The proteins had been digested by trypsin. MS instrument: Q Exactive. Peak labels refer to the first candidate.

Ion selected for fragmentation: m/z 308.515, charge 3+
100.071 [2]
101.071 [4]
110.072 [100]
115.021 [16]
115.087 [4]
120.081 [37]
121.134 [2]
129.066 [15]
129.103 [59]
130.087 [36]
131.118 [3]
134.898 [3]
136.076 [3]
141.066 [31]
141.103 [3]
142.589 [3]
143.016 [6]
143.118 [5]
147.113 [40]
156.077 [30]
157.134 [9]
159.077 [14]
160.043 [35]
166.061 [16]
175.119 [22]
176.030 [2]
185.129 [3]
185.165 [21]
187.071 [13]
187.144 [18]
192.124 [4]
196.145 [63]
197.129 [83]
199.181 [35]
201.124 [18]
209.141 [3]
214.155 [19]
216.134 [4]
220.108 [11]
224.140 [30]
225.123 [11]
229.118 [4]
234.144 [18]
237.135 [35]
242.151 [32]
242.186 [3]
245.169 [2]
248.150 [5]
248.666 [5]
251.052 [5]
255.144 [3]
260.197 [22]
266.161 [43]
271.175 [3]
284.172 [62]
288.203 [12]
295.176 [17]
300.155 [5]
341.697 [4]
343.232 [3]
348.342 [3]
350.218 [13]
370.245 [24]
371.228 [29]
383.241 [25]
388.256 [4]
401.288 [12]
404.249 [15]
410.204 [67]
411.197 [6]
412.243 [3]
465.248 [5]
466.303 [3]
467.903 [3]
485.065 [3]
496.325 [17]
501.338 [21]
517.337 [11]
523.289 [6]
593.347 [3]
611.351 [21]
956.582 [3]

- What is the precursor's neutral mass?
  Neutral mass: 922.523 Da; formula: (m/z − 1.00728) × 3.

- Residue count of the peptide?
  The peptide has 8 residues.

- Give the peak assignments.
  110.07 Imm-H | 410.20 b4-H2O | 284.17 y2 | 129.10 y1-H2O | 266.16 y2-H2O | 147.11 y1 | 130.09 y1-NH3 | 242.15 b2 | 224.14 b2-H2O | 383.24 y3 | 611.35 y5 | 214.16 a2 | 496.33 y4 | 295.18 b3-H2O | 350.22 LVH internal | 225.12 b2-NH3 | 523.29 b5-H2O | 248.67 y4++ | 465.25 DLVH internal | 300.16 LAD internal | 192.12 y3++ | 101.07 a1 | 341.70 y6++ | 142.59 y2++ | 593.35 y5-H2O

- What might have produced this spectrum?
  QLADLVHK
Estimated probability: 99%

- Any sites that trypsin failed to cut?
  No site was missed.

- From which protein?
  Glycine cleavage system P protein (NCU02475, Q7SG89), residues 329 to 336.